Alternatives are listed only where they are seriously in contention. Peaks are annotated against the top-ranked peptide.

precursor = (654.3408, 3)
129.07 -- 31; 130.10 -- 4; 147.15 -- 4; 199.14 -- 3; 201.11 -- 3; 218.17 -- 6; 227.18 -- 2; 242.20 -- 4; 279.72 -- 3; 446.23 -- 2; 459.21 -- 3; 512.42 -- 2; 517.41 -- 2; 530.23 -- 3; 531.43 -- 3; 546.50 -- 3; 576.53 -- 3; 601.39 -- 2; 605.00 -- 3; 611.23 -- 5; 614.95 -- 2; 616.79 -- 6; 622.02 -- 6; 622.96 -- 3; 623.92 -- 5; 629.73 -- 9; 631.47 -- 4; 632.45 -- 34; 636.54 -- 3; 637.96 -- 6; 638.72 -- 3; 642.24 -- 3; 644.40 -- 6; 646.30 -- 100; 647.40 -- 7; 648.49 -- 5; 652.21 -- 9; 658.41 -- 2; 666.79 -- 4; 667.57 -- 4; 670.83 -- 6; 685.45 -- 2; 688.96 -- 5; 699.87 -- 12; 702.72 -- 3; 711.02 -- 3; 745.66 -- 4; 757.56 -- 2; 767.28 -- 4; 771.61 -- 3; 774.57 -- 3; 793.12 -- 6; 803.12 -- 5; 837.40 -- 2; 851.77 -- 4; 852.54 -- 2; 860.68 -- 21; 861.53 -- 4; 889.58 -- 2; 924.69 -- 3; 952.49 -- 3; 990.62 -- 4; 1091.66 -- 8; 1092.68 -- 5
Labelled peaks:
- 147.15: y1
- 218.17: y2
- 446.23: y4
- 517.41: y5
- 646.30: y6
- 774.57: y7
- 889.58: y8
- 990.62: y9
- 1091.66: y10
- 546.50: y10^2
- 631.47: y12^2
- 688.96: y13^2
- 803.12: y15^2
- 860.68: y16^2
- 924.69: y17^2
- 242.20: b2
- 658.41: b12^2
- 129.07: y1-H2O
- 647.40: y6 M+1
- 1092.68: y10 M+1
Top hit: LKN[Deamidated]DIDAVTTDKEAVEAK, strong, 95%
Modifications: deamidation on N3 | Explained intensity: 52% | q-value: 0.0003 | Protein match: Uncharacterized protein (TGME49_239300, S8GG84) | Protein positions: 1053-1070 | Species: Toxoplasma gondii | Observed mass: 1960.001 Da | Order not fixed by the main ion series: D4-I5, A7-V8, V15-E16

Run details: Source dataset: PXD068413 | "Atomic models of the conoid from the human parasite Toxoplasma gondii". The sample was sourced from Toxoplasma gondii. Digest: trypsin. Instrument: Orbitrap Eclipse. MS2 resolution: low (0.5 m/z tolerance).